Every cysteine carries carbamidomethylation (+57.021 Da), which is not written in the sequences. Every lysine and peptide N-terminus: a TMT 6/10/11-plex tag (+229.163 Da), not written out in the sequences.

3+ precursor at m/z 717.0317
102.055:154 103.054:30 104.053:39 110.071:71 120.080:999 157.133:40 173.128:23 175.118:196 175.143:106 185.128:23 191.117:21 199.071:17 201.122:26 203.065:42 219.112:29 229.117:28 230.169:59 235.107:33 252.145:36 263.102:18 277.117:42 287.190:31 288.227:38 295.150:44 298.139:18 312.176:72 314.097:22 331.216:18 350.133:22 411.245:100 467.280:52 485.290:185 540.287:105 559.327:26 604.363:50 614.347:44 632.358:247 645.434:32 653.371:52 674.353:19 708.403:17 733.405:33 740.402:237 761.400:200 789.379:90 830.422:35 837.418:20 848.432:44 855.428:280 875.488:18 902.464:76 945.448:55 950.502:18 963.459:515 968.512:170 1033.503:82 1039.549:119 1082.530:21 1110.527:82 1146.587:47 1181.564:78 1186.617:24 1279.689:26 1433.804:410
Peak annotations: 102.055 Imm-E, 110.071 Imm-H, 120.080 Imm-F, 157.133 int(AL-CO), 173.128 int(SL-CO), 175.118 y1, 185.128 int(AL), 191.117 int(FA-CO), 201.122 int(SL), 203.065 int(SD), 219.112 int(FA), 229.117 int(LD), 230.169 intact tag, 235.107 int(DF-CO), 263.102 int(DF), 277.117 int(FE), 287.190 b1, 295.150 y2-NH3, 312.176 y2, 350.133 int(SDF), 411.245 y3, 467.280 b3-H2O, 485.290 b3, 540.287 y4, 604.363 a4, 614.347 b4-H2O, 632.358 b4, 653.371 y5, 733.405 a5, 740.402 y6, 761.400 b5, 830.422 b6-H2O, 837.418 y7-H2O, 848.432 b6, 855.428 y7, 945.448 b7-H2O, 950.502 y8-H2O, 963.459 b7, 968.512 y8, 1039.549 y9, 1082.530 a8, 1110.527 b8, 1181.564 b9, 1186.617 y10
Potential peptides:
* GPTFESDFALDSLEVHR - near certain, 99%
Formula: C93[13C]4H146N23[15N]O31
Monoisotopic mass: 2148.0690 Da
Error: +2.0 ppm
Explained intensity: 80%
Bond coverage: 15 of 16
Taxon: Nematostella vectensis
Neutral mass: 2148.073 Da
Order taken from the database: P2-T3

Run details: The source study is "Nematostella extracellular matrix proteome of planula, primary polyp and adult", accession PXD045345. Species: Nematostella vectensis. Conditions of this sample: material: decellularized mesoglea (extracellular matrix). The digestion used trypsin. For these measurements the instrument was Q Exactive.